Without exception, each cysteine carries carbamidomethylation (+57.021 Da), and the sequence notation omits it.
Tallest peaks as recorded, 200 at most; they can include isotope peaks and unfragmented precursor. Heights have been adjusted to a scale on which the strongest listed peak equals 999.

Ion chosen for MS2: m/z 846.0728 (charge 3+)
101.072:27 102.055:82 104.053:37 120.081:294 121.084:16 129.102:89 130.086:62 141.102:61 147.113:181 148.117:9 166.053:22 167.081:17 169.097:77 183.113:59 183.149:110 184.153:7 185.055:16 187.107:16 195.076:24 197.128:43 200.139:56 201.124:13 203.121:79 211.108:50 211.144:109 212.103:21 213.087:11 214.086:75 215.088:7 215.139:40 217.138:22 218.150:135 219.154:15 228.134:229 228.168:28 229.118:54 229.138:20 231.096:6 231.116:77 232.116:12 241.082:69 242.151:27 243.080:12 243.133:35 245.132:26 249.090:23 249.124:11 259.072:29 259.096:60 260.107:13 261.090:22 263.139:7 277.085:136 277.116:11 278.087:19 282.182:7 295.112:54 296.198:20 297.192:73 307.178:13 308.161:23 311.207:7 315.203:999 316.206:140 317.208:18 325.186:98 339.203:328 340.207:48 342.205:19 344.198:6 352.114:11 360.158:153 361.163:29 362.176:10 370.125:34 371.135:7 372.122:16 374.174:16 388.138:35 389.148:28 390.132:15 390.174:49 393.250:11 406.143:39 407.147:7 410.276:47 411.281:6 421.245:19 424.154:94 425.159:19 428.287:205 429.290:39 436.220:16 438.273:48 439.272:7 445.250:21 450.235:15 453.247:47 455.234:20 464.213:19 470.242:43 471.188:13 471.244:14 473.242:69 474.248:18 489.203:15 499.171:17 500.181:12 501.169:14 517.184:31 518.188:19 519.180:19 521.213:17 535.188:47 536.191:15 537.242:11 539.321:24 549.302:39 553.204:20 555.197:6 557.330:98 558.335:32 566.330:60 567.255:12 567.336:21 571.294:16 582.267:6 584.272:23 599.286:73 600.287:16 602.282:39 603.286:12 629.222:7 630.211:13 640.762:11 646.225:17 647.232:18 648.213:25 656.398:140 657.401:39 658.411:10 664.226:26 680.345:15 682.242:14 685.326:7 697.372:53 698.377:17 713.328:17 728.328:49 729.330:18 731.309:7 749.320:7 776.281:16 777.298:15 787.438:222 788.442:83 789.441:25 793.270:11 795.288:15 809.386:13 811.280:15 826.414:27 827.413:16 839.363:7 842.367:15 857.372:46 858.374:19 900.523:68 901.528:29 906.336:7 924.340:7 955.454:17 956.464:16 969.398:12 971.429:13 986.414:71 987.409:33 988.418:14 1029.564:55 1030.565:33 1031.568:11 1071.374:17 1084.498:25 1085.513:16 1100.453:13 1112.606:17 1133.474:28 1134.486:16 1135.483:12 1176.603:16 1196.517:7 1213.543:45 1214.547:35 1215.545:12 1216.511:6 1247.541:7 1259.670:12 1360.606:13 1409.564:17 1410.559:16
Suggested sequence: INPLQMEEEEFM(+15.99)EIMVEIPAK
How sure: 0.99
Other contenders: none
Modified residues: oxidation on M12 | Chemical formula: C111H178N24O37S3 | Monoisotopic mass: 2535.1947 Da | Mass error: +0.7 ppm | Intensity explained: 81% | Backbone bonds with an ion: 19 of 20
Matched peaks: 315.203 = y3, 339.203 = int(PLQ), 120.081 = imm(F), 228.134 = b2, 787.438 = y7, 428.287 = y4, 147.113 = y1, 360.158 = int(MVE), 316.206 = y3 isotope, 656.398 = y6, 277.085 = int(M(+15.99)E), 218.150 = y2, 183.149 = int(PL-CO), 211.144 = int(PL), 557.330 = y5, 325.186 = b3, 424.154 = int(EFM(+15.99)), 129.102 = y1-H2O, 788.442 = y7 isotope, 102.055 = imm(E), 203.121 = int(MV-CO), 231.116 = int(MV), 169.097 = int(PA), 297.192 = a3, 599.286 = int(PLQME), 473.242 = int(EIMV), 900.523 = y8, 130.086 = y1-NH3, 141.102 = int(PA-CO), 566.330 = b5, 200.139 = a2, 1029.564 = y9, 229.118 = int(VE), 295.112 = int(FM(+15.99)), 697.372 = b6, 211.108 = b2-NH3, 728.328 = int(PLQMEE), 340.207 = int(PLQ) isotope, 438.273 = b4, 410.276 = y4-H2O, 453.247 = int(NPLQ), 1213.543 = b10, 470.242 = int(PLQM), 215.139 = int(EI-CO), 549.302 = b5-NH3, 429.290 = y4 isotope, 657.401 = y6 isotope, 406.143 = int(EFM(+15.99)-H2O), 104.053 = imm(M), 243.133 = int(EI), 388.138 = int(EEE), 1214.547 = b10 isotope, 370.125 = int(EEE-H2O), 1030.565 = y9 isotope, 558.335 = y5 isotope, 259.072 = int(M(+15.99)E-H2O), 361.163 = int(MVE) isotope, 901.528 = y8 isotope, 389.148 = int(QME), 101.072 = imm(Q), 826.414 = b7, 242.151 = int(LQ), 245.132 = int(IM), 789.441 = y7 2nd isotope, 1084.498 = b9, 539.321 = y5-H2O, 308.161 = b3-NH3, 249.090 = int(M(+15.99)E-CO), 217.138 = int(IM-CO), 261.090 = int(ME), 212.103 = int(NP), 567.336 = b5 isotope, 229.138 = b2 isotope, 278.087 = int(M(+15.99)E) isotope, 342.205 = int(VEI), 519.180 = int(MEEE), 421.245 = b4-NH3, 425.159 = int(EFM(+15.99)) isotope, 474.248 = int(EIMV) isotope, 317.208 = y3 2nd isotope, 729.330 = int(PLQMEE) isotope, 698.377 = b6 isotope, 521.213 = int(M(+15.99)EIM), 955.454 = b8, 1112.606 = y10-CH4SO, 121.084 = imm(F) isotope, 374.174 = int(EIM), 827.413 = b7 isotope, 600.287 = int(PLQME) isotope, 956.464 = b8 isotope, 372.122 = int(MEE-H2O), 1176.603 = y10, 390.132 = int(MEE), 219.154 = y2 isotope, 680.345 = b6-NH3, 471.244 = int(PLQM) isotope, 809.386 = b7-NH3, 201.124 = y2-NH3, 260.107 = int(QM), 1360.606 = b11, 307.178 = b3-H2O, 1259.670 = y11-CH4SO, 243.080 = int(ME-H2O), 1215.545 = b10 2nd isotope, 1031.568 = y9 2nd isotope, 537.242 = int(FM(+15.99)EI), 277.116 = int(EF), 249.124 = int(EF-CO), 148.117 = y1 isotope, 407.147 = int(EFM(+15.99)-H2O) isotope, 282.182 = int(IPA), 1196.517 = b10-NH3, 439.272 = b4 isotope, 371.135 = int(QME-H2O), 184.153 = int(PL-CO) isotope, 411.281 = y4-H2O isotope, 344.198 = int(IMV)

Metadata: Origin (species): Homo sapiens. Sample details: material: ejaculated spermatozoa. Proteins were cut into peptides with trypsin. Note that fragmentation was by HCD.